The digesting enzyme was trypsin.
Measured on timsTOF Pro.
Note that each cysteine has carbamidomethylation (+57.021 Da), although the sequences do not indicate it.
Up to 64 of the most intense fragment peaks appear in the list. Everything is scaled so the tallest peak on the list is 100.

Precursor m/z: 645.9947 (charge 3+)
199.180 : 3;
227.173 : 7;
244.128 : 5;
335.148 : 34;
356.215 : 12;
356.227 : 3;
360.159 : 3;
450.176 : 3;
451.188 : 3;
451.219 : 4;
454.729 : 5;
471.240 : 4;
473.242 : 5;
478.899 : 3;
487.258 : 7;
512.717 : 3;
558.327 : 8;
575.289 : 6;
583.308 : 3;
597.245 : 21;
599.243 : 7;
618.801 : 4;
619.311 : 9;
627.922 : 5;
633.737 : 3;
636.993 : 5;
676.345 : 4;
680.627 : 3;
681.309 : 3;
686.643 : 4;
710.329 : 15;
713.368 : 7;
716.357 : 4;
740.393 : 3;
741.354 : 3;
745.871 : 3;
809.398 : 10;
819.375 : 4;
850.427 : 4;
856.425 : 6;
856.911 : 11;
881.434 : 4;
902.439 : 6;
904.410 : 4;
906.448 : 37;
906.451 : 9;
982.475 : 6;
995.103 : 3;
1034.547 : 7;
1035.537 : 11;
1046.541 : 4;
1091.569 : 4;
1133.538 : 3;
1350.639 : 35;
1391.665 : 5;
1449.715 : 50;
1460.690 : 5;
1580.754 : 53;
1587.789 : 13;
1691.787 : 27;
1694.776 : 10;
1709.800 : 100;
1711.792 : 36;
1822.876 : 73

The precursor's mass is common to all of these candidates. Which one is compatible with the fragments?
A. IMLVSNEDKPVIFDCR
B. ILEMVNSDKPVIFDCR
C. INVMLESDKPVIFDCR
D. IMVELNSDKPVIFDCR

B
b and y ion matches: 11 for A, 19 for B, 12 for C and 14 for D.

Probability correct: 99%
Interpreted peaks:
199.180	a2+
227.173	b2+
244.128	int DK
335.148	y2+
356.215	b3+
360.159	int EMV
450.176	y3+
473.242	int LEMV
487.258	b4+
575.289	y9++
597.245	y4+
618.801	y10++
710.329	y5+
716.357	y12-H2O++
809.398	y6+
881.434	b15++
902.439	b8+
906.451	y7+
1034.547	y8+
1350.639	y11+
1449.715	y12+
1580.754	y13+
1691.787	y14-H2O+
1709.800	y14+
1822.876	y15+